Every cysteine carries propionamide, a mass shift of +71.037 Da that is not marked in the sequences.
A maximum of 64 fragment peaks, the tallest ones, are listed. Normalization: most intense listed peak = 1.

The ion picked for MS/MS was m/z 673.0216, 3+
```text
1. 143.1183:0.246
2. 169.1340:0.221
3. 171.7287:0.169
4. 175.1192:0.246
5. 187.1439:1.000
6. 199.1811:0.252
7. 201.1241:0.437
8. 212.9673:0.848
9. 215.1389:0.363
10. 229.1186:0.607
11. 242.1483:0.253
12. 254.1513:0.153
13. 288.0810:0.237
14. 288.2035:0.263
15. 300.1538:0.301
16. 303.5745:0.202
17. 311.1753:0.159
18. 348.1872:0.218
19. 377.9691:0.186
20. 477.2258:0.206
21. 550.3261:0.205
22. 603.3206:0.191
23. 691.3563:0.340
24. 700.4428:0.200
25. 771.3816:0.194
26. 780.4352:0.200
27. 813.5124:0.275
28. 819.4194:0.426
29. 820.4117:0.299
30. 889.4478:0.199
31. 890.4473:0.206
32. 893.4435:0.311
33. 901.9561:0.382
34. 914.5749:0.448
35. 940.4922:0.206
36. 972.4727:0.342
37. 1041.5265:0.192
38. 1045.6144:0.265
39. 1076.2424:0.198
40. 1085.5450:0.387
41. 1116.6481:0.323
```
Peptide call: TIEDLRDQ(deam)ILGATIENSK
Confidence in the match: 85%
Chemical formula: C85H145N23O33; Backbone bonds with an ion: 7 of 17; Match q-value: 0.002; From protein: Keratin, type I cytoskeletal 19 (KRT19, P08728); Species: Bos taurus; Measured neutral mass: 2016.043 Da; Residues whose order the peaks leave open: T1-I2, E3-Q8, G11-A12, T13-I14, N16-K18
Ions assigned:
```text
1. 143.1183:0.246 unassigned
2. 169.1340:0.221 unassigned
3. 171.7287:0.169 unassigned
4. 175.1192:0.246 unassigned
5. 187.1439:1.000 a2
6. 199.1811:0.252 unassigned
7. 201.1241:0.437 unassigned
8. 212.9673:0.848 unassigned
9. 215.1389:0.363 b2
10. 229.1186:0.607 unassigned
11. 242.1483:0.253 LGA internal
12. 254.1513:0.153 unassigned
13. 288.0810:0.237 unassigned
14. 288.2035:0.263 unassigned
15. 300.1538:0.301 unassigned
16. 303.5745:0.202 unassigned
17. 311.1753:0.159 unassigned
18. 348.1872:0.218 y3
19. 377.9691:0.186 unassigned
20. 477.2258:0.206 y4
21. 550.3261:0.205 unassigned
22. 603.3206:0.191 unassigned
23. 691.3563:0.340 y6
24. 700.4428:0.200 unassigned
25. 771.3816:0.194 unassigned
26. 780.4352:0.200 unassigned
27. 813.5124:0.275 unassigned
28. 819.4194:0.426 y8
29. 820.4117:0.299 unassigned
30. 889.4478:0.199 unassigned
31. 890.4473:0.206 unassigned
32. 893.4435:0.311 y16-NH3²⁺
33. 901.9561:0.382 y16²⁺
34. 914.5749:0.448 unassigned
35. 940.4922:0.206 unassigned
36. 972.4727:0.342 b8
37. 1041.5265:0.192 unassigned
38. 1045.6144:0.265 unassigned
39. 1076.2424:0.198 unassigned
40. 1085.5450:0.387 b9
41. 1116.6481:0.323 unassigned
```

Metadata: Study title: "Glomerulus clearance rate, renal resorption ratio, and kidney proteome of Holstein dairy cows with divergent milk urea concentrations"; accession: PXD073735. The sample comes from Bos taurus. The study asks why Holstein dairy cows with high milk urea concentrations have lower renal clearance of urea, uric acid and creatinine. It compares renal clearance and the kidney cortex and medulla proteome of 9 high-milk-urea cows with 9 low-milk-urea cows kept on the same diet. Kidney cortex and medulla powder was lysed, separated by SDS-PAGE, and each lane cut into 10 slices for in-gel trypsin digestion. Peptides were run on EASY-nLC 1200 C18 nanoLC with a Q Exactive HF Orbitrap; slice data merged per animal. Sample conditions: strain: German Holstein; material: kidney cortex and medulla; medium: total mixed ration, 15% crude protein. The digestion used trypsin. The instrument was Q Exactive HF.